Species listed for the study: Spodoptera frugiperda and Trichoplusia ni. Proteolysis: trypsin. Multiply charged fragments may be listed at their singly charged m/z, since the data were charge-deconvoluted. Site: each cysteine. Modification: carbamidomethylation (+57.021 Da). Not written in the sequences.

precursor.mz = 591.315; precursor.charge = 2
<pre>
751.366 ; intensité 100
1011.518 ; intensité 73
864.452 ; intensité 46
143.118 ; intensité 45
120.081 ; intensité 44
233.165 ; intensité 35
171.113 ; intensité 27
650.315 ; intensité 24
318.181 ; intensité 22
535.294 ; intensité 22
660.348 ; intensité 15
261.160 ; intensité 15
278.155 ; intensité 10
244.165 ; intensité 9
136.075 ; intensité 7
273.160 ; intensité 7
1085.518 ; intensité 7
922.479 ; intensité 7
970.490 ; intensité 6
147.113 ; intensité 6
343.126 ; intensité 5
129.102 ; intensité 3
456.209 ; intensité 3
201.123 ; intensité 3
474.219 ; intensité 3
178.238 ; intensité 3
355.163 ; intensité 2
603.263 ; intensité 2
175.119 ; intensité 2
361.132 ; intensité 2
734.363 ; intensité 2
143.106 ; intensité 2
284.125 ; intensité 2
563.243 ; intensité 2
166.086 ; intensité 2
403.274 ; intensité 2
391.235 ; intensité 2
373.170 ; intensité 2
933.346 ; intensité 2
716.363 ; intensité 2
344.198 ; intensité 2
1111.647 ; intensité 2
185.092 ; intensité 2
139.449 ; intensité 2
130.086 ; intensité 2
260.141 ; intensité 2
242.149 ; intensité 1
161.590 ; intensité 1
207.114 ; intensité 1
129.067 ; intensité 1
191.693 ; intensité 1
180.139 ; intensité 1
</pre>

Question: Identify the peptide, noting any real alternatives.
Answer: {"AVFITN[+0.9840]GSIMK": "99%"}

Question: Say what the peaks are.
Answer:
y7: 751.366
y9: 1011.518
y8: 864.452
a2: 143.118
imm F: 120.081
int(FI-CO): 233.165
b2: 171.113
y6: 650.315
b3: 318.181
y5: 535.294
int(FI): 261.160
y2: 278.155
y1: 147.113
y1-H2O: 129.102
int(SI): 201.123
y3: 391.235
int(N[+0.9840]GSI): 373.170
y1-NH3: 130.086
y2-H2O: 260.141

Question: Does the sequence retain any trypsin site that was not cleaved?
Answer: Zero.

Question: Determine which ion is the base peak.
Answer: m/z 751.366 is assigned as y7, that is, the last 7 residues (TNGSIMK), charge 1+.

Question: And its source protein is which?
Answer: Rab proteins geranylgeranyltransferase component A (LOC118263436, A0A9R0EGD4, Spodoptera frugiperda), residues 355 to 365 (other genes whose proteins hold it: 2).